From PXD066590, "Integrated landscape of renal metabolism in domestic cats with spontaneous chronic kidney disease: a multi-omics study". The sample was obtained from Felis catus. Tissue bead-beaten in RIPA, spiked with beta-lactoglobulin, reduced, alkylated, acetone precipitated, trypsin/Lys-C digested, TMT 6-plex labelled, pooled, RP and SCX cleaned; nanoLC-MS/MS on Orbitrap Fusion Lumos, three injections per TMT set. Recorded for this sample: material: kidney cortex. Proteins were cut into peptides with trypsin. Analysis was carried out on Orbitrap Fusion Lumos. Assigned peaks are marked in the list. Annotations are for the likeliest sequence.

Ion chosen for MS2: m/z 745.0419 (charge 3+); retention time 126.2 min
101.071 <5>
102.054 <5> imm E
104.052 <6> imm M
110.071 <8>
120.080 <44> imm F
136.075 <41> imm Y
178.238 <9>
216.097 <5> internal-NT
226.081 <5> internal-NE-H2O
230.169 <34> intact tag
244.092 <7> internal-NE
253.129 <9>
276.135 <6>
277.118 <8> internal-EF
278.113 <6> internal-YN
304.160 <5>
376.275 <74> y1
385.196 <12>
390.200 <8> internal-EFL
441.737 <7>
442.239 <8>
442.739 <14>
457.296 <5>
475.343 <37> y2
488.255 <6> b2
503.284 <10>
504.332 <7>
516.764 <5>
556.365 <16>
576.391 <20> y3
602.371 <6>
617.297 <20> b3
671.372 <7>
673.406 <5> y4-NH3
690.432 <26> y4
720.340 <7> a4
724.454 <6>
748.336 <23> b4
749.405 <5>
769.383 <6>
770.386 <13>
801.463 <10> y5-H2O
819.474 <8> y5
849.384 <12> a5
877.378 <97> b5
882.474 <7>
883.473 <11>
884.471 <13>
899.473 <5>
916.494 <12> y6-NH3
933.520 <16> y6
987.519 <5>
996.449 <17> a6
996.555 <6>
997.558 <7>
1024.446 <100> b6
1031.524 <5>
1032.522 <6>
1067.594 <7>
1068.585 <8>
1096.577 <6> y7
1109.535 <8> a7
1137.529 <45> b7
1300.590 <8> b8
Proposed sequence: [TMT6plex]-EEEMEFLYNENTVK[TMT6plex] - secure, 99%
Modified residues: a TMT 6/10/11-plex tag on the N-terminus and a TMT 6/10/11-plex tag on K14 | Monoisotopic mass: 2232.1026 Da | Precursor mass error: +0.6 ppm | Intensity explained: 74% | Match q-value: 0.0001 | Measured neutral mass: 2232.104 Da | Residues whose order the peaks leave open: E1-E2